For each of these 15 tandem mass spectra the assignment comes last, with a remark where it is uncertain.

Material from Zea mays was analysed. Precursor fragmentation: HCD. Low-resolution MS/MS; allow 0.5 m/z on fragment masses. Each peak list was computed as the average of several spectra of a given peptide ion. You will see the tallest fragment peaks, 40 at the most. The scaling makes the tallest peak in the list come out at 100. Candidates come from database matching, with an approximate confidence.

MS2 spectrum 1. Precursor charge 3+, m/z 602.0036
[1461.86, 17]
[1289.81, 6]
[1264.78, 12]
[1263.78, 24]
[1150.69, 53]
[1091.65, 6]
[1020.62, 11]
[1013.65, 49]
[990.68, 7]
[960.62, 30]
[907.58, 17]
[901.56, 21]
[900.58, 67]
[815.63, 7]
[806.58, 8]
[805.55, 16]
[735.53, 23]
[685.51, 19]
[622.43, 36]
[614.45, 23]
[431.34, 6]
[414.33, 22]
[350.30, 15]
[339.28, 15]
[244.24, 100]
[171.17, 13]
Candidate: VGDGLVIHLSQAALGEPK (good)
Fragment annotation:
y2 244.24
y6 614.45
y7 685.51
y9 900.58
y10 1013.65
y11 1150.69
y12 1263.78
y16-H2O^2+ 815.63
b13-H2O^2+ 622.43
a5 414.33
a11 1091.65
y9 13C 901.56
y12 13C 1264.78

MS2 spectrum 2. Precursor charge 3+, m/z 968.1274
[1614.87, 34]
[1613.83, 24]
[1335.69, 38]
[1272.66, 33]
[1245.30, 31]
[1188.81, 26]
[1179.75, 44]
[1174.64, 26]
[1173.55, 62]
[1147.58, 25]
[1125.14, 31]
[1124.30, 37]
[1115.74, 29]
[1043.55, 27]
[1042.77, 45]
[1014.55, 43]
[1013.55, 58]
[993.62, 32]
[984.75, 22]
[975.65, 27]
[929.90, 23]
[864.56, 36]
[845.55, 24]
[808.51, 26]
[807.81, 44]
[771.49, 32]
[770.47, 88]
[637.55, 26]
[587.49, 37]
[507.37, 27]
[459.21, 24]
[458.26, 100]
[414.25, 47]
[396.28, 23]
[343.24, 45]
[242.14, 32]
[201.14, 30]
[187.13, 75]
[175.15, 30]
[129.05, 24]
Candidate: TLQALQYVQEN[Deamidated]PDEVC[Carbamidomethyl]PAGW[Oxidation]KPGER (fair) or TLQALQYVQ[Deamidated]ENPDEVC[Carbamidomethyl]PAGW[Oxidation]KPGER (speculative)
Positional isomers that this scan does not fully resolve.
Fragment annotation, taking the likeliest candidate:
y1 175.15
y4 458.26
y7 845.55
y9 1013.55
y9^2+ 507.37
y10 1173.55
y10^2+ 587.49
y11 1272.66
y14 1613.83
y14^2+ 807.81
y16^2+ 929.90
y17^2+ 993.62
y18^2+ 1042.77
y19^2+ 1124.30
y20^2+ 1188.81
y21^2+ 1245.30
b3 343.24
b4 414.25
y19-H2O^2+ 1115.74
b4-H2O 396.28
a2 187.13
y4 13C 459.21
y9 13C 1014.55

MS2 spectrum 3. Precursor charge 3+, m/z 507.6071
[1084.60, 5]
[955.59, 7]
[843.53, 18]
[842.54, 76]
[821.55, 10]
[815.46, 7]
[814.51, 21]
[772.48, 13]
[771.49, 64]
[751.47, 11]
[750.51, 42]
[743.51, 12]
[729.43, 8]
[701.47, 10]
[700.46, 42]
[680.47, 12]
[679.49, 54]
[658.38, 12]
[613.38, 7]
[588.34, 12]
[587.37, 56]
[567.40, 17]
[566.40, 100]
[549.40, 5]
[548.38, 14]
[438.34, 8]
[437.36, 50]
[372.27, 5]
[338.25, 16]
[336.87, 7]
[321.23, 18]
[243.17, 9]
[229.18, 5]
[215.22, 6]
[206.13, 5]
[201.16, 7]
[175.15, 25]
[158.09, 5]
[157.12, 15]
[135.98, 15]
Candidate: SDRIDLAALEVYR (firm)
Fragment annotation:
y2 338.25
y3 437.36
y4 566.40
y5 679.49
y6 750.51
y7 821.55
b5 587.37
b6 700.46
b7 771.49
b8 842.54
b9 955.59
b10 1084.60
y1-H2O 157.12
y2-NH3 321.23
y4-H2O 548.38
a7 743.51
a8 814.51
y1 or a2 175.15
y3 13C 438.34
y4 13C 567.40
b5 13C 588.34
y5 13C 680.47
b6 13C 701.47
y6 13C 751.47
b7 13C 772.48
b8 13C 843.53

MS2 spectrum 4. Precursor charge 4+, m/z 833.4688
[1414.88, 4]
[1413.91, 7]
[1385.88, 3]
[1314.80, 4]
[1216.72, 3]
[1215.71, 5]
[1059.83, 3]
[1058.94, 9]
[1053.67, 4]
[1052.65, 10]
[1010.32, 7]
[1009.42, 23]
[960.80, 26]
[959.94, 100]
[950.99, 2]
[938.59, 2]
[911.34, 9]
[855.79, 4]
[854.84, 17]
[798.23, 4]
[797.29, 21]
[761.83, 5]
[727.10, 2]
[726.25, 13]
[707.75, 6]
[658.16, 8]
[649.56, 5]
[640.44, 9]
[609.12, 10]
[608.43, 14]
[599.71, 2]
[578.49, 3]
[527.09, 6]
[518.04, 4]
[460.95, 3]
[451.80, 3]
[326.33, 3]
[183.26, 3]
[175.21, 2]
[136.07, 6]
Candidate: RPPGAVASTTNYVVPLDAAPSGITRPLVEILR (good)
Fragment annotation:
y1 175.21
y13^2+ 726.25
y14^2+ 761.83
y15^2+ 797.29
y16^2+ 854.84
y17^2+ 911.34
y18^2+ 959.94
y18^3+ 640.44
y19^2+ 1009.42
y20^2+ 1058.94
b6 578.49
b7 649.56
b10 938.59
b11 1052.65
b11^2+ 527.09
b12 1215.71
b12^2+ 608.43
b13 1314.80
b13^2+ 658.16
b14 1413.91
b14^2+ 707.75
a14 1385.88
imm. Y 136.07
b11 13C 1053.67
b12 13C 1216.72
b14 13C 1414.88

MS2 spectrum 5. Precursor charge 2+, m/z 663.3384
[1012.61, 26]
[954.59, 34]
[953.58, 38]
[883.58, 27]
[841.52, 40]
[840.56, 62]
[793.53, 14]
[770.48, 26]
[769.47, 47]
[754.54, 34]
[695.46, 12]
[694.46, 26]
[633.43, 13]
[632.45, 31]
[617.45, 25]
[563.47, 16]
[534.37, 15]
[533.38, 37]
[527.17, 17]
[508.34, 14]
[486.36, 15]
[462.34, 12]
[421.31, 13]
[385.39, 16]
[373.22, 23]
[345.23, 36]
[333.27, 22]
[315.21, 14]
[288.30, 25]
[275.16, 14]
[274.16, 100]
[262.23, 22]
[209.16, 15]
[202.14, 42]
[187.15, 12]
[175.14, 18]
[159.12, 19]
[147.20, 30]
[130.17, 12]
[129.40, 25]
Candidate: TGDVLAHVAEADK (firm)
Fragment annotation:
y1 147.20
y2 262.23
y3 333.27
y4 462.34
y5 533.38
y6 632.45
y7 769.47
y7^2+ 385.39
y8 840.56
y9 953.58
b2 159.12
b3 274.16
b4 373.22
b5 486.36
b7 694.46
b8 793.53
y3-H2O 315.21
a4 345.23
y5 13C 534.37
y6 13C 633.43
b7 13C 695.46
y7 13C 770.48
y8 13C 841.52

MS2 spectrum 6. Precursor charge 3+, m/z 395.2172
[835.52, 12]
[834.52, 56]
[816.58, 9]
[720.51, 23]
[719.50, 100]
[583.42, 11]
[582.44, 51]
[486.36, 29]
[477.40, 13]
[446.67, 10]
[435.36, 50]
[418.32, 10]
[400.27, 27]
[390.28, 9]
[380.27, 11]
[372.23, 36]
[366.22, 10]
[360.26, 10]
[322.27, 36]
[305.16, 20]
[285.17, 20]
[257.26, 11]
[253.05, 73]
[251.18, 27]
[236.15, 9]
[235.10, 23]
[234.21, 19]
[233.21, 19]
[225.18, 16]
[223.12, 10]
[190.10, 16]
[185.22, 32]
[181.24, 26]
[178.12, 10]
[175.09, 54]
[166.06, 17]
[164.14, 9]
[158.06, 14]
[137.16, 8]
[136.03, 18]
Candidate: VLHDHFLFR (firm)
Fragment annotation:
y1 175.09
y2 322.27
y3 435.36
y4 582.44
y5 719.50
y5^2+ 360.26
y6 834.52
y7^2+ 486.36
b4^2+ 233.21
y7-H2O^2+ 477.40
b6-H2O^2+ 366.22
a2 185.22
y4 13C 583.42
y5 13C 720.51
y6 13C 835.52

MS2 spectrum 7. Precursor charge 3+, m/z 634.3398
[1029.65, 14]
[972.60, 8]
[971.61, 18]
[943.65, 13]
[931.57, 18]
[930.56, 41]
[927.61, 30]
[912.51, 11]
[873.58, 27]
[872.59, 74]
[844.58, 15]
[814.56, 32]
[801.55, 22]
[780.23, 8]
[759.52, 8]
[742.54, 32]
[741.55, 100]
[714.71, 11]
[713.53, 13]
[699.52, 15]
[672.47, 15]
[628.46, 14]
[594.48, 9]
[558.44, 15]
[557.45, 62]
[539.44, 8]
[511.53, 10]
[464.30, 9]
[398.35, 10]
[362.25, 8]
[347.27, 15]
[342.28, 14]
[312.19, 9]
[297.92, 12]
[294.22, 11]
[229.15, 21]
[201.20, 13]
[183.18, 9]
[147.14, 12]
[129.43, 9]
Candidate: RLQITEMVEEDPLTVK (firm)
Fragment annotation:
y1 147.14
y3 347.27
y5 557.45
y6 672.47
y7 801.55
y8 930.56
y9 1029.65
b3 398.35
b4 511.53
b6 741.55
b7 872.59
b8 971.61
y2-NH3 229.15
y5-H2O 539.44
y8-H2O 912.51
b5-H2O 594.48
a6 713.53
a7 844.58
precursor-H2O^3+ 628.46
y5 13C 558.44
b6 13C 742.54
b7 13C 873.58
y8 13C 931.57
b8 13C 972.60

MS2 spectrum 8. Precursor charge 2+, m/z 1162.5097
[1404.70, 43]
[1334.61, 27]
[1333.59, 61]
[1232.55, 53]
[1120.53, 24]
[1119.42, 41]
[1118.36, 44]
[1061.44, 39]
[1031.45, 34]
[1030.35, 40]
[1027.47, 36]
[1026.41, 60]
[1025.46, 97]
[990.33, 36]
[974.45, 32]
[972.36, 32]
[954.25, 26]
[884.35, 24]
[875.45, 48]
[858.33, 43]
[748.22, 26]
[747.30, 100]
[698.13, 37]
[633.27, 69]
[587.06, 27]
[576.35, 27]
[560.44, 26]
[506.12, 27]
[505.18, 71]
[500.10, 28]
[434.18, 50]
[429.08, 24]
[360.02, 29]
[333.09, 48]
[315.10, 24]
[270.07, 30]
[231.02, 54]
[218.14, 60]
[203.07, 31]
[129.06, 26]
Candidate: TEESASEGQATN[Deamidated]GSVQNGAATDAK (fair) or TEESASEGQ[Deamidated]ATNGSVQNGAATDAK (speculative)
Positional isomers that this scan does not fully resolve.
Fragment annotation, taking the likeliest candidate:
y2 218.14
y3 333.09
y4 434.18
y5 505.18
y6 576.35
y7 633.27
y8 747.30
y9 875.45
y10 974.45
y11 1061.44
y12 1118.36
b2 231.02
b3 360.02
b10 990.33
y1-H2O 129.06
y3-H2O 315.10
y9-NH3 858.33
b4-H2O 429.08
b5-H2O 500.10
b6-H2O 587.06
b10-H2O 972.36
a2 203.07
y5 13C 506.12
y8 13C 748.22

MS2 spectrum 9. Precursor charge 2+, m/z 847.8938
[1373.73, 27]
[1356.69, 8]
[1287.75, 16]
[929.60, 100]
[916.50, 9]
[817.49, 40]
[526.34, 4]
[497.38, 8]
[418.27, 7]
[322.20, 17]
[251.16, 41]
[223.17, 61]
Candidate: SYASNNELAVMPQDR (good)
Fragment annotation:
y3 418.27
y8 929.60
y12 1373.73
b2 251.16
b3 322.20
y4-H2O 497.38
y12-NH3 1356.69
a2 223.17

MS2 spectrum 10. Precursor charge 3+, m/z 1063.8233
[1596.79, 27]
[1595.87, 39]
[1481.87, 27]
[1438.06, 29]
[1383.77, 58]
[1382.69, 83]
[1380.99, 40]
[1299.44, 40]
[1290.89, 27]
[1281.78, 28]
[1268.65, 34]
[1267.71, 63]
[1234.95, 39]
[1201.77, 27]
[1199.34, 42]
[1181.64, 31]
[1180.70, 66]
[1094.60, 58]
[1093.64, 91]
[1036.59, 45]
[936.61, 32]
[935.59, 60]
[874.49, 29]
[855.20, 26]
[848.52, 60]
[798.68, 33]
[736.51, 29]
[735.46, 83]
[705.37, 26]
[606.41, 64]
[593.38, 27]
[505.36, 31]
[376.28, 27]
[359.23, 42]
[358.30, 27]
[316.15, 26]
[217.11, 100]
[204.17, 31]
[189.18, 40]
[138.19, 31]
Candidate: SEVNYEASVSRDEELVDSSGTSIETEQTK (firm)
Fragment annotation:
y3 376.28
y4 505.36
y5 606.41
y6 735.46
y7 848.52
y8 935.59
y9 1036.59
y10 1093.64
y11 1180.70
y12 1267.71
y13 1382.69
y14 1481.87
y22^2+ 1199.34
y23^2+ 1234.95
y24^2+ 1299.44
y25^2+ 1380.99
y26^2+ 1438.06
b2 217.11
b3 316.15
b5 593.38
b14 1595.87
b14^2+ 798.68
b15^2+ 855.20
y3-H2O 358.30
b6-NH3 705.37
a2 189.18
y6 13C 736.51
y8 13C 936.61
y10 13C 1094.60
y11 13C 1181.64
y12 13C 1268.65
y13 13C 1383.77
b14 13C 1596.79

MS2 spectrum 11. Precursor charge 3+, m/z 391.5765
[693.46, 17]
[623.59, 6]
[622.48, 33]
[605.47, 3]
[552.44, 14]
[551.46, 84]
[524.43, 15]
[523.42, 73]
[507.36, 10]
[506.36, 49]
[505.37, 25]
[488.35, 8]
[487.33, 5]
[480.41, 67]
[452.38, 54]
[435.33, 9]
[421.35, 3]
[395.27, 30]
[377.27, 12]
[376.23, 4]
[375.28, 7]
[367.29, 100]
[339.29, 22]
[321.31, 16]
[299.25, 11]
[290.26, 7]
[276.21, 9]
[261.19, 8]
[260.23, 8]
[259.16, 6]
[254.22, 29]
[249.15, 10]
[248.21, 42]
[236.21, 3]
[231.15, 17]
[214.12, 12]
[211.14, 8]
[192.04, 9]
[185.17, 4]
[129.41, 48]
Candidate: RPLLAVQFTK (firm)
Fragment annotation:
y2 248.21
y3 395.27
y4 523.42
y5 622.48
y6 693.46
b2 254.22
b3 367.29
b4 480.41
b5 551.46
b5^2+ 276.21
y2-NH3 231.15
y3-H2O 377.27
y4-NH3 506.36
y5-NH3 605.47
b2-H2O 236.21
a3 339.29
y4-NH3 13C 507.36
y4 13C 524.43
b5 13C 552.44
y5 13C 623.59

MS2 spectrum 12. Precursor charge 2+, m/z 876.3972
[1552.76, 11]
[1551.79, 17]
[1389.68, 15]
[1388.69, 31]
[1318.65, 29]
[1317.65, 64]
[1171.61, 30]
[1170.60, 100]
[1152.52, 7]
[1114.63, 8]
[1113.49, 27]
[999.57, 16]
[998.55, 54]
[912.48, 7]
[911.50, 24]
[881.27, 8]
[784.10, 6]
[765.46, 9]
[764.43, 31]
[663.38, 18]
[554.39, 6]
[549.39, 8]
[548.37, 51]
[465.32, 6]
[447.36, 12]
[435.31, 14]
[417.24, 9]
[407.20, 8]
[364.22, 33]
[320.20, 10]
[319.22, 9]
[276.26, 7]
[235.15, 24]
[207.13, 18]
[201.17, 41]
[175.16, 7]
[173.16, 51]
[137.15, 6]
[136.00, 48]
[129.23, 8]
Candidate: TVYAFGDSFTDTGNTR (firm)
Fragment annotation:
y1 175.16
y2 276.26
y4 447.36
y5 548.37
y6 663.38
y7 764.43
y8 911.50
y9 998.55
y10 1113.49
y11 1170.60
y12 1317.65
y13 1388.69
y14 1551.79
b2 201.17
b3 364.22
b4 435.31
y11-H2O 1152.52
b4-H2O 417.24
a2 173.16
a4 407.20
a5 554.39
imm. Y 136.00
y5 13C 549.39
y7 13C 765.46
y8 13C 912.48
y9 13C 999.57
y10 13C 1114.63
y11 13C 1171.61
y12 13C 1318.65
y13 13C 1389.68
y14 13C 1552.76

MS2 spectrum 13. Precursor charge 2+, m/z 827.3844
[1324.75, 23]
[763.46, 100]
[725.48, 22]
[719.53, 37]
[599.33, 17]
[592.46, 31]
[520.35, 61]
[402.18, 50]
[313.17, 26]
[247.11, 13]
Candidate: TDNAGGGDEFVAVHHK (tentative)
Fragment annotation:
y4 520.35
y14^2+ 719.53
b4 402.18
b3-H2O 313.17

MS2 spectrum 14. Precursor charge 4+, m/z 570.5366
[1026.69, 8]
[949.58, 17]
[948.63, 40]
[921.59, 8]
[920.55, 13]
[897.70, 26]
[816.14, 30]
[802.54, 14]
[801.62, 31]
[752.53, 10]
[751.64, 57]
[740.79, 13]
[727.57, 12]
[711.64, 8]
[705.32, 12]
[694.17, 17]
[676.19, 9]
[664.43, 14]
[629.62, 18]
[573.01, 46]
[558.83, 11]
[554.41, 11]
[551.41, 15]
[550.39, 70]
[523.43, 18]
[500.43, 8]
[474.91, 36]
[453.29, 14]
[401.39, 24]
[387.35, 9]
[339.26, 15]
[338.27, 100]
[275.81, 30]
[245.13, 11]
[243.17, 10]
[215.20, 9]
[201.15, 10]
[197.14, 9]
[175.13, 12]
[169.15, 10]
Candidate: RFNVFHFPVLEDEVPDYR (firm)
Fragment annotation:
y1 175.13
y2 338.27
y3 453.29
y4 550.39
y4^2+ 275.81
b5 664.43
b6 801.62
b6^2+ 401.39
b7 948.63
b7^2+ 474.91
b8^2+ 523.43
b9^2+ 573.01
b10^2+ 629.62
b11^2+ 694.17
b12^2+ 751.64
b13^2+ 816.14
b4-NH3 500.43
a7 920.55
y4 13C 551.41
b6 13C 802.54
b7 13C 949.58

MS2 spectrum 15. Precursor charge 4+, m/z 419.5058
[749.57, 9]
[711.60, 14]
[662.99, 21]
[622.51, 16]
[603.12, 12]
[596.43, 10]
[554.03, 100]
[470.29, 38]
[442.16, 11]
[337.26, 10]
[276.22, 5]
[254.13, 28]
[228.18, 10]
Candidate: VPGVTDVQLKPRPIR (tentative)
Fragment annotation:
y9^2+ 554.03
y12^2+ 711.60
b3 254.13
y6-NH3 749.57
b6-H2O^2+ 276.22